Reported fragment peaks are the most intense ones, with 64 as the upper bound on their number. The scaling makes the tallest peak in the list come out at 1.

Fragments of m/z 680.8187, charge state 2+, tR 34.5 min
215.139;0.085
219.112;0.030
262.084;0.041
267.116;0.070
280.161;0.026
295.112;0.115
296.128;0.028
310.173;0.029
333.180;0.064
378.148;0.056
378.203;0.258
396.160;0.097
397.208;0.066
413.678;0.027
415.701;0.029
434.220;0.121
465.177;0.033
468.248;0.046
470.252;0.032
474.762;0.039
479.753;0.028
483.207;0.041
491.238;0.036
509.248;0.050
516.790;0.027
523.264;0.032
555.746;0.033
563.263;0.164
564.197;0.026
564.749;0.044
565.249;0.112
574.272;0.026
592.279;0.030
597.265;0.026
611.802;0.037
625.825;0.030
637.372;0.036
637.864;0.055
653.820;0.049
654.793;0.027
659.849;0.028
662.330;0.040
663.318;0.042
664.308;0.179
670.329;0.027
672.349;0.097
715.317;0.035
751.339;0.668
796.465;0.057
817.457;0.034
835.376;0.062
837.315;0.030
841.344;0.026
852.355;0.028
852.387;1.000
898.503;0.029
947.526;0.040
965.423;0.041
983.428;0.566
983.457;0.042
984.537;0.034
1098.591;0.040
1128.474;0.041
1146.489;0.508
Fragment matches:
mz,ion
434.220,y3 +QMR
563.263,y4 +E
664.308,y5 +T
751.339,y6 +S
852.387,y7 +T
983.428,y8 +M
1146.489,y9 +Y
215.139,b2 +TL
378.203,b3 +Y
509.248,b4 +M
965.423,y8-18
483.207,y8-18^2
1128.474,y9-18
564.749,y9-18^2
592.279,b5-18
267.116,internal YM-28
295.112,internal YM
378.148,internal YMT-18
396.160,internal YMT
Proposed peptide: TLYMTSTEQMR [confident]
Mods: none
Error: +4.8 ppm
Bonds covered: 7 of 10
Neutral mass: 1359.623 Da
Residues the ladder does not order: T1-L2, Q9-R11

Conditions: Sample from Adineta vaga. Recorded for this sample: material: whole animal soluble protein extract. The sample was digested using trypsin. For these measurements the instrument was timsTOF Pro.